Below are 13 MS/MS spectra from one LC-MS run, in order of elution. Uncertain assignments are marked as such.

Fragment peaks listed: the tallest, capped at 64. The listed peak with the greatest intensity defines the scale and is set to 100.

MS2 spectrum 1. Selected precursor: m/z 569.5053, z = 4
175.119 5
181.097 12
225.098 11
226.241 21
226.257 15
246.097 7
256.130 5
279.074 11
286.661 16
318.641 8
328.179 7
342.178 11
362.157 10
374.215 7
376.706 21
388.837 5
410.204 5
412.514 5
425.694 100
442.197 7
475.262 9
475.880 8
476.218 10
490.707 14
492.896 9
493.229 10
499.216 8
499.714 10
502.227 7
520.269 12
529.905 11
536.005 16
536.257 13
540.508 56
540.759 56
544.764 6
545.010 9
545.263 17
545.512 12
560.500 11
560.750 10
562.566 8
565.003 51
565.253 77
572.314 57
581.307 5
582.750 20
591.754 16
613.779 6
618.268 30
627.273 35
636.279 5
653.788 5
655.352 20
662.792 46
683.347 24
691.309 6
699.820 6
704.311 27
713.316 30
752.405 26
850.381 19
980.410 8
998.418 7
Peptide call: HSHHHSSSTPSAATPT[Phospho]PTAGAR
Match confidence: confident
Lower-ranked matches: none close
Calculated mass: 2273.9927 Da
Explained intensity: 69%
Assignments: 425.694 (y8^2); 565.253 (parent-NH3^4); 572.314 (y6); 565.003 (parent-H2O^4); 662.792 (b13^2); 627.273 (b12^2); 713.316 (b14^2); 618.268 (b5-H2O); 704.311 (b14-H2O^2); 752.405 (y8-H3PO4); 376.706 (y8-H3PO4^2); 655.352 (y7-H3PO4); 582.750 (b11-H2O^2); 850.381 (y8); 545.263 (parent-H3PO4^4+i); 286.661 (y6^2); 591.754 (b11^2); 490.707 (b9-H2O^2); 545.512 (parent-H3PO4^4+2i); 279.074 (internal PT[Phospho]); 225.098 (b2); 362.157 (b3); 476.218 (y9^2); 499.714 (b9^2); 545.010 (parent-H3PO4^4); 475.262 (y5); 499.216 (b4); 980.410 (b9-H2O); 318.641 (b5^2); 475.880 (b14^3); 328.179 (y7-H3PO4^2); 442.197 (b13^3); 998.418 (b9); 374.215 (y4); 653.788 (b13-H2O^2); 636.279 (b5); 256.130 (internal PSA); 175.119 (y1)

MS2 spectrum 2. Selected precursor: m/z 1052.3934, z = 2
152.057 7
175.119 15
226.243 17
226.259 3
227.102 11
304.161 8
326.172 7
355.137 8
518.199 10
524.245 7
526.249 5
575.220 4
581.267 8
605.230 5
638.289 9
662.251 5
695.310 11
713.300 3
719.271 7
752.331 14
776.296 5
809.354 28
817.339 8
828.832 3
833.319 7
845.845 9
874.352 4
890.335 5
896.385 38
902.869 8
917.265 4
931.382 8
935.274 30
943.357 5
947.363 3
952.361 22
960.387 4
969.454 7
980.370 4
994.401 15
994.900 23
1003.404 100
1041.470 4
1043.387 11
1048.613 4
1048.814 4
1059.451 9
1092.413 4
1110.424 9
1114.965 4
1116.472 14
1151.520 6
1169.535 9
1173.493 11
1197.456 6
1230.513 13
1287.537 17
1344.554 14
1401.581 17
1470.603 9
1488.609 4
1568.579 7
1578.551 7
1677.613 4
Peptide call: SGGGGGYS[Phospho]GGGGGGYSGGGGGGYER
Match confidence: confident
Lower-ranked matches: none close
Calculated mass: 2102.7716 Da
Explained intensity: 68%
Assignments: 1003.404 (parent-H3PO4^2); 896.385 (y10); 809.354 (y9); 1287.537 (y15); 1401.581 (y17); 175.119 (y1); 752.331 (y8); 1344.554 (y16); 1116.472 (y12); 1230.513 (y14); 695.310 (y7); 1043.387 (parent-H2O^2); 1173.493 (y13); 518.199 (b7-H2O); 845.845 (y20-H3PO4^2); 1470.603 (y18-H3PO4); 1110.424 (b15-H3PO4); 1059.451 (y11); 638.289 (y6); 817.339 (y19-H3PO4^2); 304.161 (y2); 581.267 (y5); 355.137 (b6-H2O); 931.382 (y23-H3PO4^2); 902.869 (y22-H3PO4^2); 719.271 (b10-H3PO4); 524.245 (y4); 833.319 (b12-H3PO4); 1568.579 (y18); 1197.456 (b16-H3PO4); 890.335 (b13-H3PO4); 776.296 (b11-H3PO4); 605.230 (b8-H3PO4); 662.251 (b9-H3PO4); 874.352 (y21-H3PO4^2); 980.370 (y23^2); 947.363 (b14-H3PO4)

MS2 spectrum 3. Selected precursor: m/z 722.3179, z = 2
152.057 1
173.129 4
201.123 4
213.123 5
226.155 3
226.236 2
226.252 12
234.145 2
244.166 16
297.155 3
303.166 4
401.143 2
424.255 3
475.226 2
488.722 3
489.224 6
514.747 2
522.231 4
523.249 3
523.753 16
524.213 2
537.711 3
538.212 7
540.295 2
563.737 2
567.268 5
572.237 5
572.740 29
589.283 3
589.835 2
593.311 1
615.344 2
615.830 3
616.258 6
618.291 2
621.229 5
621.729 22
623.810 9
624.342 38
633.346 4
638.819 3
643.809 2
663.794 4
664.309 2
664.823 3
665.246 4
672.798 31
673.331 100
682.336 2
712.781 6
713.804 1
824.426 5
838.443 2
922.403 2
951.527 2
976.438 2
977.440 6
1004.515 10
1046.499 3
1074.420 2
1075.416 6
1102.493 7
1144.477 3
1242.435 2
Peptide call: S[Phospho]VQIEREPT[Phospho]PK
Match confidence: confident
Lower-ranked matches: none close
Calculated mass: 1442.6208 Da
Explained intensity: 35%
Assignments: 673.331 (parent-H3PO4^2); 244.166 (y2); 1102.493 (b9-H3PO4); 824.426 (b7-H3PO4); 522.231 (y4); 297.155 (b3-H3PO4); 589.283 (y9^2); 424.255 (y4-H3PO4); 226.155 (y2-H2O); 638.819 (y10^2); 922.403 (b7); 951.527 (y8-H3PO4); 589.835 (y10-H3PO4^2); 540.295 (y9-H3PO4^2); 838.443 (y7-H3PO4); 713.804 (parent-NH3^2)

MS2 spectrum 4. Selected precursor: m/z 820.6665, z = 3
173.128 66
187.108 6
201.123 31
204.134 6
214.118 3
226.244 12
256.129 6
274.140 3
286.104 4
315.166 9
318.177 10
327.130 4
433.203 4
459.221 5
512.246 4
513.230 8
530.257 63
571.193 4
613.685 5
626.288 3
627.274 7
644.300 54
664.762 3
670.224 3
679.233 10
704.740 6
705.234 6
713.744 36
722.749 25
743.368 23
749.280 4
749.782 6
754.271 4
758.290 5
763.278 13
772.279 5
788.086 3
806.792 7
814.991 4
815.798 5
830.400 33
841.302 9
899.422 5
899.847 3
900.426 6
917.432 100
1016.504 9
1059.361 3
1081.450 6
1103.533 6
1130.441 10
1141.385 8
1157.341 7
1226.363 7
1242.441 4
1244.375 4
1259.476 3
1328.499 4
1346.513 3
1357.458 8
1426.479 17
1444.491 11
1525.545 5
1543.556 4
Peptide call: TVNYDS[Phospho]HDETDSVSSVNPDNGK
Match confidence: fairly confident
Lower-ranked matches: TVNY[Phospho]DSHDETDSVSSVNPDNGK (doubtful)
Same sequence; the site is what is uncertain.
Calculated mass: 2458.9762 Da
Explained intensity: 87%
Assignments, assuming the first: 917.432 (y9); 173.128 (a2); 530.257 (y5); 644.300 (y6); 713.744 (b12-H2O^2); 830.400 (y8); 201.123 (b2); 722.749 (b12^2); 743.368 (y7); 1426.479 (b12-H2O); 763.278 (b13-H2O^2); 1444.491 (b12); 318.177 (y3); 679.233 (b11^2); 1130.441 (y20^2); 315.166 (b3); 1016.504 (y10); 1141.385 (b9); 513.230 (y5-NH3); 1357.458 (b11); 627.274 (y6-NH3); 806.792 (b14-H2O^2); 1081.450 (y20-H3PO4^2); 187.108 (y2-NH3); 1103.533 (y11); 204.134 (y2); 256.129 (internal SVS-H2O); 815.798 (b14^2); 459.221 (y9^2); 899.422 (y9-H2O); 772.279 (b13^2); 1525.545 (b13-H2O); 512.246 (y5-H2O); 1242.441 (b10); 433.203 (y4); 814.991 (parent-NH3^3); 1543.556 (b13); 327.130 (internal NPD); 571.193 (b9^2); 670.224 (b11-H2O^2); 214.118 (internal VN); 899.847 (b16-H2O^2); 1346.513 (b12-H3PO4); 626.288 (y6-H2O); 274.140 (internal SVS); 1259.476 (b11-H3PO4)

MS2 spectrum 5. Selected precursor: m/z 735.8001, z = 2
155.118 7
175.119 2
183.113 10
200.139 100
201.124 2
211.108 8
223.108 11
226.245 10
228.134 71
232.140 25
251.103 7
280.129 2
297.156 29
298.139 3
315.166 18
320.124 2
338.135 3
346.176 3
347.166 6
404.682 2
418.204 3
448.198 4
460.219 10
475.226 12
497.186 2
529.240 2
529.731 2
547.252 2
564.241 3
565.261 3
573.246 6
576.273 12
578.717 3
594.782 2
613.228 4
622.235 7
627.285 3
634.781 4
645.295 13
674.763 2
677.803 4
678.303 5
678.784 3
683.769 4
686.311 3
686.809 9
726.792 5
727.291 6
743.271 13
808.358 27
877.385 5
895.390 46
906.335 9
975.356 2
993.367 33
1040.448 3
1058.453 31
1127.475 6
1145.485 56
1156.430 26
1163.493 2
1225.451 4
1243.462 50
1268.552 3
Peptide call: NLSYSYS[Phospho]TGADGR
Match confidence: confident
Lower-ranked matches: none close
Calculated mass: 1469.5824 Da
Explained intensity: 91%
Assignments: 200.139 (a2); 228.134 (b2); 1145.485 (y11-H3PO4); 1243.462 (y11); 895.390 (y9-H3PO4); 993.367 (y9); 1058.453 (y10-H3PO4); 297.156 (b3-H2O); 808.358 (y8-H3PO4); 1156.430 (y10); 232.140 (y2); 315.166 (b3); 743.271 (y7); 645.295 (y7-H3PO4); 576.273 (y6); 475.226 (y5); 223.108 (internal SY-CO); 183.113 (internal LS-H2O); 460.219 (b4-H2O); 686.809 (parent-H3PO4^2); 906.335 (y8); 211.108 (b2-NH3); 622.235 (y11^2); 251.103 (internal SY); 347.166 (y3); 573.246 (y11-H3PO4^2); 727.291 (parent-NH3^2); 726.792 (parent-H2O^2); 1225.451 (y11-H2O); 613.228 (y11-H2O^2); 448.198 (y9-H3PO4^2); 578.717 (y10^2); 565.261 (b5); 338.135 (internal SYS); 298.139 (b3-NH3); 418.204 (y4); 547.252 (b5-H2O); 497.186 (y9^2); 280.129 (y6-NH3^2); 404.682 (y8-H3PO4^2); 175.119 (y1); 975.356 (y9-H2O); 320.124 (internal SYS-H2O); 529.731 (y10-H3PO4^2); 201.124 (internal LS)

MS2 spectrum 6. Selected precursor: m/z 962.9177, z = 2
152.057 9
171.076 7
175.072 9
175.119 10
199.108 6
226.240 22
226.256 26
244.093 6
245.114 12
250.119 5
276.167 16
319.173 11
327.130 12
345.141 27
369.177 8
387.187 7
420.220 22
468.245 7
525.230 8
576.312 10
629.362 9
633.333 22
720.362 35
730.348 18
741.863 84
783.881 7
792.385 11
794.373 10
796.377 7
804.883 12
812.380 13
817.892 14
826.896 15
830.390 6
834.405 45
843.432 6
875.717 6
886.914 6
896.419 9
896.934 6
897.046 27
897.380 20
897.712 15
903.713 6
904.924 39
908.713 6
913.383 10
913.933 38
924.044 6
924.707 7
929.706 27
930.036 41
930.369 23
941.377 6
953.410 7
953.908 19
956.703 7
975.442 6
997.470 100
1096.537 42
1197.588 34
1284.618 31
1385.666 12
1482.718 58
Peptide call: SSS[Phospho]TPTSTVYNSGGVTGSR
Match confidence: leaning
Lower-ranked matches: SSST[Phospho]PTSTVYNSGGVTGSR (doubtful)
Same sequence; the site is what is uncertain.
Assignments, assuming the first: 997.470 (y10); 741.863 (y15^2); 1482.718 (y15); 834.405 (y9); 1096.537 (y11); 913.933 (parent-H3PO4^2); 720.362 (y8); 1197.588 (y12); 1284.618 (y13); 345.141 (b4-H3PO4); 420.220 (y4); 633.333 (y7); 953.908 (parent-H2O^2); 826.896 (y17-H3PO4^2); 1385.666 (y14); 792.385 (y16^2); 319.173 (y3); 175.119 (y1); 576.312 (y6); 175.072 (b2); 783.881 (y16-NH3^2); 387.187 (internal TPTS); 830.390 (b9-H3PO4); 199.108 (internal TP); 244.093 (b3-H3PO4)

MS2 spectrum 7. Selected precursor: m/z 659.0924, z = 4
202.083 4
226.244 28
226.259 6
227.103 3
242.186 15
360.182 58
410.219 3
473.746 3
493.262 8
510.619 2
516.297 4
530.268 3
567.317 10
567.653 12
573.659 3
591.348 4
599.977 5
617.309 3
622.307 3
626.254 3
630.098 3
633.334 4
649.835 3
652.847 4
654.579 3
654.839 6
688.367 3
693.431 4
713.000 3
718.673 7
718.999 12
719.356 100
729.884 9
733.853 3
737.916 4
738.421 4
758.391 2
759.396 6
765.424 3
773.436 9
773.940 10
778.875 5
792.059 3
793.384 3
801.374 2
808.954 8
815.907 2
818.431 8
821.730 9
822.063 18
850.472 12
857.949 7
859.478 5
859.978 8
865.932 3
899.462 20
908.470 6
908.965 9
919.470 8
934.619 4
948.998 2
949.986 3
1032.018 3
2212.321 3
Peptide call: LKPVGTKPIPETS[Phospho]GSAATVPESSTAK
Match confidence: tentative
Lower-ranked matches: LKPVGTKPIPETSGS[Phospho]AATVPESSTAK (doubtful); LKPVGTKPIPET[Phospho]SGSAATVPESSTAK (doubtful)
Same sequence; the site is what is uncertain.
Assignments, assuming the first: 719.356 (y7); 360.182 (y7^2); 899.462 (b18-H2O^2); 242.186 (b2); 773.940 (b16-H3PO4^2+i); 908.965 (b18^2+i); 773.436 (b16-H3PO4^2); 493.262 (y5); 859.978 (b18-H3PO4^2+i); 818.431 (y8); 808.954 (b17-H3PO4^2); 919.470 (y9); 857.949 (b17^2); 908.470 (b18^2); 654.839 (parent-NH3^4); 859.478 (b18-H3PO4^2); 934.619 (b9); 738.421 (b15-H3PO4^2+i); 737.916 (b15-H3PO4^2); 654.579 (parent-H2O^4); 622.307 (y6); 227.103 (internal PE); 948.998 (b19-H2O^2); 801.374 (y17-H3PO4^2)

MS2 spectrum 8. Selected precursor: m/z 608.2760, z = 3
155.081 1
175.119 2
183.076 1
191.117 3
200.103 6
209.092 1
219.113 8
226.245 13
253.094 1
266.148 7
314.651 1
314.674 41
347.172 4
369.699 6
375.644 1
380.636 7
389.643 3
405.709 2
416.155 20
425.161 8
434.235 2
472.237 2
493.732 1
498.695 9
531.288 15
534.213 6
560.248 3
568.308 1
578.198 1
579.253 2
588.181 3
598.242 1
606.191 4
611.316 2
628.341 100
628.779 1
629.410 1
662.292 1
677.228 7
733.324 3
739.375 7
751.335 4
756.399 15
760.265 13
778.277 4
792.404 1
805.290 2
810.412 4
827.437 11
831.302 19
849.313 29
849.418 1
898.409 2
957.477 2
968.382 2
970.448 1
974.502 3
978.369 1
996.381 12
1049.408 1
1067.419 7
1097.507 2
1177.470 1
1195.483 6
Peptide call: HDS[Phospho]SVATAFAQPPSTAR
Match confidence: leaning
Lower-ranked matches: HDSS[Phospho]VATAFAQPPSTAR (doubtful)
Same sequence; the site is what is uncertain.
Assignments, assuming the first: 628.341 (y6); 314.674 (y6^2); 849.313 (b8); 416.155 (b8-H2O^2); 831.302 (b8-H2O); 531.288 (y5); 756.399 (y7); 760.265 (b7-H2O); 996.381 (b9); 827.437 (y8); 498.695 (b9^2); 425.161 (b8^2); 219.113 (internal AF); 380.636 (b7-H2O^2); 739.375 (y7-NH3); 1067.419 (b10); 266.148 (y5^2); 677.228 (b6); 534.213 (b10^2); 200.103 (internal AQ); 369.699 (y7-H2O^2); 1195.483 (b11); 778.277 (b7); 606.191 (b5); 751.335 (b8-H3PO4); 347.172 (internal FAQ); 810.412 (y8-NH3); 974.502 (y9); 191.117 (internal AF-CO); 389.643 (b7^2); 588.181 (b5-H2O); 434.235 (y4); 611.316 (y6-NH3); 898.409 (b9-H3PO4); 175.119 (y1); 1097.507 (b11-H3PO4); 968.382 (a9); 957.477 (y9-NH3); 405.709 (y8-NH3^2); 579.253 (b6-H3PO4); 978.369 (b9-H2O); 578.198 (a5); 1049.408 (b10-H2O); 1177.470 (b11-H2O); 598.242 (b11^2); 253.094 (b2)

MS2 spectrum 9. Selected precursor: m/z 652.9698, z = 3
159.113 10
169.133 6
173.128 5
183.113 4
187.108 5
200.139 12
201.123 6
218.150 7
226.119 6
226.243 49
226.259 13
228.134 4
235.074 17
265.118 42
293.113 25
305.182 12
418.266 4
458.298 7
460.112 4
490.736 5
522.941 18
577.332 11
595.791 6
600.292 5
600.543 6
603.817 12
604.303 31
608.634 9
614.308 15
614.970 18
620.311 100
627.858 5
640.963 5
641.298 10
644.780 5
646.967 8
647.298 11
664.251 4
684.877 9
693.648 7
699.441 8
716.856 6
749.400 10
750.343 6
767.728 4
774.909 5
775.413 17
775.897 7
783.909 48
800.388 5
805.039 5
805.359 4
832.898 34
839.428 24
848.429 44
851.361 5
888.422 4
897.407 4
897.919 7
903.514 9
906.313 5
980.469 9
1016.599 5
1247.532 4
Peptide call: YES[Phospho]ENTHLKDELLSAK
Match confidence: confident
Lower-ranked matches: none close
Calculated mass: 1955.8878 Da
Explained intensity: 52%
Assignments: 620.311 (parent-H3PO4^3); 783.909 (y14-H3PO4^2); 848.429 (y15-H3PO4^2); 265.118 (a2); 832.898 (y14^2); 293.113 (b2); 775.413 (y7); 200.139 (y2-H2O); 305.182 (y3); 647.298 (parent-NH3^3); 577.332 (y10^2); 749.400 (y13^2); 903.514 (y8); 684.877 (y12^2); 646.967 (parent-H2O^3); 218.150 (y2); 201.123 (y2-NH3); 1016.599 (y9); 627.858 (y11^2); 418.266 (y4); 888.422 (y15-H2O^2); 460.112 (b3)

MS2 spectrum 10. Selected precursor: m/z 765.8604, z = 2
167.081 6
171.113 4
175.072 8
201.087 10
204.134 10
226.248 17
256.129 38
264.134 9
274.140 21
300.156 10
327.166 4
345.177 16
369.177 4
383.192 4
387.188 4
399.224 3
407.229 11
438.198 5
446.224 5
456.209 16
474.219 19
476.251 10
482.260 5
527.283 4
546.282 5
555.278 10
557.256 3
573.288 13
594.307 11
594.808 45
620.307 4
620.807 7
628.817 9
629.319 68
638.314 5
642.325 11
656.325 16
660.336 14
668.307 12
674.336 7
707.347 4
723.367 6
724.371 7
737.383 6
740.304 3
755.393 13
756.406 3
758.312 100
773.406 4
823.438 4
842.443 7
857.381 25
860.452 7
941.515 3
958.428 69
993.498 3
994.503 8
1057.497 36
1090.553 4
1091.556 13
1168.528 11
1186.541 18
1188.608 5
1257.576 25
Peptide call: SSVAEVTVPSS[Phospho]PYK
Match confidence: fairly confident
Lower-ranked matches: none close
Calculated mass: 1529.7015 Da
Explained intensity: 63%
Assignments: 758.312 (y6); 958.428 (y8); 256.129 (b3-H2O); 1057.497 (y9); 857.381 (y7); 1257.576 (y11); 274.140 (b3); 474.219 (b5); 1186.541 (y10); 456.209 (b5-H2O); 656.325 (b7-H2O); 345.177 (b4); 660.336 (y6-H3PO4); 755.393 (b8-H2O); 573.288 (b6); 1168.528 (y10-H2O); 407.229 (y3); 201.087 (internal AE); 476.251 (y4-H3PO4); 300.156 (internal VAE); 555.278 (b6-H2O); 175.072 (b2); 860.452 (y8-H3PO4); 674.336 (b7); 446.224 (a5); 171.113 (internal VA); 327.166 (b4-H2O); 773.406 (b8); 387.188 (internal SVAE); 740.304 (y6-H2O); 399.224 (internal VAEV)

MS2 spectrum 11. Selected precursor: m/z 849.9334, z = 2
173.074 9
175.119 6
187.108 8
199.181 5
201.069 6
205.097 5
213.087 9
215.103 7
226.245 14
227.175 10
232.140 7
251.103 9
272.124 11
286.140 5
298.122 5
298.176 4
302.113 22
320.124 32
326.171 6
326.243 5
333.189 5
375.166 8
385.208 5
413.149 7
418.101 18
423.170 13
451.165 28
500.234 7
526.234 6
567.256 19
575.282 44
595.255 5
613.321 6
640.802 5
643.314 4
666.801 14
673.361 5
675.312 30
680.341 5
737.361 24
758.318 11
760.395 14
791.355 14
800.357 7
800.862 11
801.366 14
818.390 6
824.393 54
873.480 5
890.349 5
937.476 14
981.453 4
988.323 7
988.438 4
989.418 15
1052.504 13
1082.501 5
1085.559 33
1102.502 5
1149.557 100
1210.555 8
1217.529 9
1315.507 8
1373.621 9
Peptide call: ILVYGATYGGELEDAK
Match confidence: fairly confident
Lower-ranked matches: none close
Calculated mass: 1697.8512 Da
Explained intensity: 8%
Assignments: 801.366 (y8-NH3); 227.175 (b2); 1373.621 (y13); 1210.555 (y12); 818.390 (y8); 199.181 (a2); 1082.501 (y10); 326.243 (b3); 981.453 (y9)

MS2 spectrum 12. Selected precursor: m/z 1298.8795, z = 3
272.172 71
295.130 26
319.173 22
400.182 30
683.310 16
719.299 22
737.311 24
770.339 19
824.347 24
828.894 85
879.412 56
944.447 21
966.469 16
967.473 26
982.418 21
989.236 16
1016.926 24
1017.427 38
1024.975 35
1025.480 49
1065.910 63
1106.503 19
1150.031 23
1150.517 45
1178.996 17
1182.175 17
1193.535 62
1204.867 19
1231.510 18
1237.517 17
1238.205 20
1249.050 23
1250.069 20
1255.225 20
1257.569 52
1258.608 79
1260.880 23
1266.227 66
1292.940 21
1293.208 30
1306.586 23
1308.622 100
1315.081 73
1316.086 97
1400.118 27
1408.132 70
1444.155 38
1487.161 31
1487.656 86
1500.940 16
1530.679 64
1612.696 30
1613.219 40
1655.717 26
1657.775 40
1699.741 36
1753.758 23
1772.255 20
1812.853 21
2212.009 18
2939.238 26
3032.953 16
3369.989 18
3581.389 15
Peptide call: S[Phospho]VSGSSSYSSAWDQSSYYQTPNHPSASPVSSYNSGR
Match confidence: doubtful
Lower-ranked matches: SVS[Phospho]GSSSYSSAWDQSSYYQTPNHPSASPVSSYNSGR (doubtful); SVSGS[Phospho]SSYSSAWDQSSYYQTPNHPSASPVSSYNSGR (doubtful); SVSGSS[Phospho]SYSSAWDQSSYYQTPNHPSASPVSSYNSGR (doubtful)
Same sequence; the site is what is uncertain.
Assignments, assuming the first: 1308.622 (y13); 1487.656 (y27^2+i); 828.894 (y16^2); 1315.081 (y24^2); 1408.132 (y25^2); 1266.227 (parent-H3PO4^3); 1530.679 (y28^2); 1193.535 (y22^2); 879.412 (y17^2); 1257.569 (y23^2); 1025.480 (y19^2+i); 1024.975 (y19^2); 1487.161 (y27^2); 400.182 (b5-H3PO4); 1293.208 (parent-NH3^3); 1655.717 (y30^2); 737.311 (b8-H3PO4); 824.347 (b9-H3PO4); 1150.031 (y21^2); 1249.050 (y23-NH3^2); 1306.586 (y24-NH3^2); 319.173 (y3); 982.418 (b11-H3PO4); 1106.503 (y20^2); 770.339 (y7); 2212.009 (y20); 966.469 (y9); 683.310 (y6)

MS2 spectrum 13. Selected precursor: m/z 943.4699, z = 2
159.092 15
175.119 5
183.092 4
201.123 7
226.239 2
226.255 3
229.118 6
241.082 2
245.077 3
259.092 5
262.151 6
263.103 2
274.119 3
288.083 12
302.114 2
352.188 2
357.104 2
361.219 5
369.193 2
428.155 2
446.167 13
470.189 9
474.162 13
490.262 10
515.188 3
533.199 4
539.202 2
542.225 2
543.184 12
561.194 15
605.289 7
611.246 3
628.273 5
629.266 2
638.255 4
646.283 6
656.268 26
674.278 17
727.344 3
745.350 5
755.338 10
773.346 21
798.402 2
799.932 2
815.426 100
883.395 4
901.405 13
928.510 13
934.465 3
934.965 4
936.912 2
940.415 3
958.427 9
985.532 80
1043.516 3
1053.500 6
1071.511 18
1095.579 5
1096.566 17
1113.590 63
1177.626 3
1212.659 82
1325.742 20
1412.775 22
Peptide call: NGDWSIVQGLPIDEVSR with an M+1 precursor
Match confidence: fairly confident
Lower-ranked matches: none close
Calculated mass: 1883.9377 Da
Explained intensity: 74%
Assignments: 815.426 (y7); 1212.659 (y11); 985.532 (y9); 1113.590 (y10); 656.268 (b6-NH3); 1412.775 (y13); 1325.742 (y12); 1096.566 (y10-NH3); 159.092 (W immonium); 928.510 (y8); 446.167 (internal GDWS); 543.184 (b5-NH3); 755.338 (b7-NH3); 490.262 (y4); 605.289 (y5); 201.123 (internal SI); 262.151 (y2); 229.118 (internal ID); 1053.500 (b10-NH3); 175.119 (y1); 1095.579 (y10-H2O); 361.219 (y3); 934.965 (parent-NH3^2+i); 883.395 (b8-NH3); 940.415 (b9-NH3); 245.077 (internal DE); 934.465 (parent-NH3^2); 274.119 (internal WS); 798.402 (y7-NH3); 302.114 (internal DW); 799.932 (y14^2)

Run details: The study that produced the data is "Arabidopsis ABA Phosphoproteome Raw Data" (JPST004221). Source organism: Arabidopsis thaliana. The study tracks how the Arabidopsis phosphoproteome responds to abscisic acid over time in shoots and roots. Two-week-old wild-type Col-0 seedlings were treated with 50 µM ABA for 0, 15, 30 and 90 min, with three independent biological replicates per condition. Experimental condition: strain: Col-0; genotype: wild type; material: root; treatment: abscisic acid (ABA); dose: 50 µM; time: 0 min; extract: phosphopeptide enrichment (HAMMOC). Protease for the digest: trypsin. MS instrument: Q Exactive | fragmentation: HCD.